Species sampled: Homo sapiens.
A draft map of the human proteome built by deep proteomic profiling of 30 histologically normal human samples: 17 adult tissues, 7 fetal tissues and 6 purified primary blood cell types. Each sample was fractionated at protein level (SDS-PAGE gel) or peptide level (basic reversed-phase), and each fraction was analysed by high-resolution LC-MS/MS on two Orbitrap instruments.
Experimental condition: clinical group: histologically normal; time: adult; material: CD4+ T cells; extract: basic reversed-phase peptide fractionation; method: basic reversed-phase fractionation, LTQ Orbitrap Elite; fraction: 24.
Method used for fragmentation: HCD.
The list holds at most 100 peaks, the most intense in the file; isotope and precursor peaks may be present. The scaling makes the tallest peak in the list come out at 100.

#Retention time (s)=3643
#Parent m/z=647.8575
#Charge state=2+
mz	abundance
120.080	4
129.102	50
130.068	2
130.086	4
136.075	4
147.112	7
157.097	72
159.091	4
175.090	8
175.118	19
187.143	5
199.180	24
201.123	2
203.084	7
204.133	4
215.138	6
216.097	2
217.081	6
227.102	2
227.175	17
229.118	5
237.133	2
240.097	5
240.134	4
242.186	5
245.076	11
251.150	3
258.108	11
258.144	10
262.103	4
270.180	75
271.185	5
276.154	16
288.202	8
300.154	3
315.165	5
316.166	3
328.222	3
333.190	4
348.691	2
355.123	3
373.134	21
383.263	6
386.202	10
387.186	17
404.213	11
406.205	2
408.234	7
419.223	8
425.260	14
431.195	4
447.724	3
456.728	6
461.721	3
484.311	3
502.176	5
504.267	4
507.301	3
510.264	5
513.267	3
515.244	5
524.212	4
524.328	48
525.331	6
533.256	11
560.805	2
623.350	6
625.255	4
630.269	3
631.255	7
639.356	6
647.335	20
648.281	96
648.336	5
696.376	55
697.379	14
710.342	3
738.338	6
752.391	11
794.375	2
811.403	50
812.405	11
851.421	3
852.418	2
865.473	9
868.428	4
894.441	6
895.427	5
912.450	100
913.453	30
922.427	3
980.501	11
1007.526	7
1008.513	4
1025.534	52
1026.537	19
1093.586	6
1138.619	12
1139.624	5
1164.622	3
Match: [Carbamyl]-LLLTDGDVHIR
P(correct): 99%
Share of listed intensity explained: 64%; Taxon: Homo sapiens
Peaks accounted for:
129.102: a1
157.097: b1
175.118: y1
187.143: internal-LT-CO
199.180: internal-LL-CO
215.138: internal-LT
217.081: internal-TD
227.175: internal-LL
237.133: internal-VH
242.186: a2
251.150: internal-HI
270.180: b2
271.185: b2 isotope
288.202: y2
328.222: internal-LLT
348.691: y6++
383.263: b3
387.186: internal-LTDG
406.205: y7++
408.234: y3-NH3
425.260: y3
447.724: y8-H2O++
456.728: y8++
484.311: b4
507.301: y4-NH3
513.267: y9++
524.328: y4
525.331: y4 isotope
560.805: b10++
639.356: y5
696.376: y6
697.379: y6 isotope
794.375: y7-NH3
811.403: y7
812.405: y7 isotope
894.441: y8-H2O
895.427: y8-NH3
912.450: y8
913.453: y8 isotope
1008.513: y9-NH3
1025.534: y9
1026.537: y9 isotope
1138.619: y10
1139.624: y10 isotope